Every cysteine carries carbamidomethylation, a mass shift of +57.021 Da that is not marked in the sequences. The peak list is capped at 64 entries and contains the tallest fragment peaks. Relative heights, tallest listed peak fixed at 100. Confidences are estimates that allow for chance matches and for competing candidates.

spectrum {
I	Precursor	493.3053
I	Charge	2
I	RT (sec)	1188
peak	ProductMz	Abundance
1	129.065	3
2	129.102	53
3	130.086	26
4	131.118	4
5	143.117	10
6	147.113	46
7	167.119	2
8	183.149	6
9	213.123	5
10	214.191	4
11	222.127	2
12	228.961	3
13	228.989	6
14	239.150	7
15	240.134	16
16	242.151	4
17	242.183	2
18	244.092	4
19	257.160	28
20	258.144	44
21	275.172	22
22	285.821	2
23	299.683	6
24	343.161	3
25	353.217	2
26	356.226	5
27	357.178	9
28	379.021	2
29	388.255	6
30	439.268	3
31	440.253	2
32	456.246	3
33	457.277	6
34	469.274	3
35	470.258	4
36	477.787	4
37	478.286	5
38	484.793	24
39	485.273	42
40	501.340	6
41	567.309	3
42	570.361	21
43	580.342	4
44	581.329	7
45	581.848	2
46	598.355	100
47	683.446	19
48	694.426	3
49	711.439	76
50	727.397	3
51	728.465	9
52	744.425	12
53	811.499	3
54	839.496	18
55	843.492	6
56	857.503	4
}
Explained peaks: 147.113 -> y1 +K | 275.172 -> y2 +Q | 388.255 -> y3 +I | 501.340 -> y4 +L | 744.425 -> y6 +NE | 843.492 -> y7 +V | 242.183 -> b2 +K(+14.02)V | 356.226 -> b3 +N | 485.273 -> b4 +E | 598.355 -> b5 +L | 299.683 -> b5^2 | 711.439 -> b6 +I | 839.496 -> b7 +Q | 129.102 -> y1-18 | 130.086 -> y1-17 | 257.160 -> y2-18 | 258.144 -> y2-17 | 727.397 -> y6-17 | 580.342 -> b5-18 | 581.329 -> b5-17 | 214.191 -> a2 | 457.277 -> a4 | 570.361 -> a5 | 683.446 -> a6 | 811.499 -> a7 | 484.793 -> parent-17^2 | 242.151 -> internal IQ | 244.092 -> internal NE | 343.161 -> internal VNE | 357.178 -> internal NEL | 456.246 -> internal VNEL | 470.258 -> internal NELI
ID: K(+14.02)VNELIQK
Confidence: fairly confident
PTMs: methylation on K1; Elemental formula: C44H80N12O13; Monoisotopic mass: 984.5968 Da; Bond coverage: 7 of 7; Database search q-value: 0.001; Order taken from the database: none

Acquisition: Recorded for this sample: organism: Metallosphaera javensis and Candidatus Micrarchaeota ARM-1; material: whole cells; treatment: co-culture with symbiont ARM-1. Proteolysis: trypsin. Acquired on Orbitrap Exploris 480 with HCD.